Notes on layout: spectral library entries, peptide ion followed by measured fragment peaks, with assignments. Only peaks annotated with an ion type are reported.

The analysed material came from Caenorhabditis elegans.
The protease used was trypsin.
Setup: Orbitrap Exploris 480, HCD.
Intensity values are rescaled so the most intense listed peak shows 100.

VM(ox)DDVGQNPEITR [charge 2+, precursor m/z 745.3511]
175.118;12 = y1,
183.112;9 = b2-CH4SO,
247.110;34 = b2,
263.069;11 = internal-M(ox)D,
276.164;17 = y2,
362.136;10 = b3,
378.095;12 = internal-M(ox)DD,
389.249;8 = y3,
413.162;6 = b4-CH4SO,
449.166;4 = a4,
477.162;41 = b4,
548.237;12 = a5,
576.232;9 = b5,
615.343;51 = y5,
713.347;14 = prec-CH4SO^2,
729.387;27 = y6,
736.833;4 = prec-NH3^2,
857.449;14 = y7,
897.442;4 = y8-NH3,
914.465;100 = y8,
1013.529;29 = y9,
1128.553;19 = y10,
1226.557;6 = y11-NH3,
1243.581;77 = y11
Confidence: 99%